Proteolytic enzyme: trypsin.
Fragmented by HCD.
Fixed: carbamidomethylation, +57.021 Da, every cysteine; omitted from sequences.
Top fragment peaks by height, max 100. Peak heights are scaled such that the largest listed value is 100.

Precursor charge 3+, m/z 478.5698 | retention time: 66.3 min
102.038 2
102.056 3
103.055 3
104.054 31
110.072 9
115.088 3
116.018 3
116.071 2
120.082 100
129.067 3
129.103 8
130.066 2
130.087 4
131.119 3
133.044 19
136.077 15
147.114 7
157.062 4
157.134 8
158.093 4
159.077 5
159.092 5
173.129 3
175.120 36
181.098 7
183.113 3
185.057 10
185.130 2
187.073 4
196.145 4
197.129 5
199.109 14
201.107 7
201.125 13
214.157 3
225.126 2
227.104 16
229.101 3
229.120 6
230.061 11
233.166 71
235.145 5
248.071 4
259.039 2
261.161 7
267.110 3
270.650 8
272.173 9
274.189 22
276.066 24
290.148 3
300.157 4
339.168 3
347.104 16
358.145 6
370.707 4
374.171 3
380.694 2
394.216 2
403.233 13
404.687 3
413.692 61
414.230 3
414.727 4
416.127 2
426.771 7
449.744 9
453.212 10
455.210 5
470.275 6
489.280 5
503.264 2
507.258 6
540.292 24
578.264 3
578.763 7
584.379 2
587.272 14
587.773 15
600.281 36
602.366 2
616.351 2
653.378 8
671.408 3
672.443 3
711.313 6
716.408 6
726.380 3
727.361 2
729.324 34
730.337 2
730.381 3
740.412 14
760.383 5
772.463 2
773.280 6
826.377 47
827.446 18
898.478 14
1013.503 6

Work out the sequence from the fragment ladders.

The precursor at m/z 478.5698, charge 3+, has a neutral mass of 1432.688 Da.

In the y series, reading runs from the C-terminus and begins at water plus a proton (19.018):
y1 175.120: +156.102 = R
y2 274.189: +99.069 = V
y3 403.233: +129.044 = a gap consistent with E
y4 540.292: +137.059 = H
y5 653.378: +113.086 = L/I
y6 740.412: +87.034 = S
y7 827.446: +87.034 = S
y8 898.478: +71.032 = A
y9 1013.503: +115.025 = D
How far from the last y ion to MH+? 420.19 = residues left unassigned

These steps get as far as <420.19>DASSLH<129.044>VR, leaving the gaps open. L is written for L/I.

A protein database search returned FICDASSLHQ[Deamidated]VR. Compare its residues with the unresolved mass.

420.19 = FIC[Carbamidomethyl] (calculated 420.183)
129.044 = Q[Deamidated] (calculated 129.043)
Peptide mass: 1432.677 Da (calculated).

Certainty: 0.99
Matched peaks: 110.072 is imm H, 120.082 is imm F, 133.044 is imm C(cam), 158.093 is y1-NH3, 175.120 is y1, 233.166 is a2, 261.161 is b2, 270.650 is y4 2+, 274.189 is y2, 347.104 is int. CDA, 370.707 is y6 2+, 403.233 is y3, 449.744 is y8 2+, 507.258 is y9 2+, 540.292 is y4, 578.264 is y10-H2O 2+, 578.763 is y10-NH3 2+, 587.272 is y10 2+, 587.773 is y10 2+ isotope, 653.378 is y5, 740.412 is y6, 827.446 is y7, 898.478 is y8, 1013.503 is y9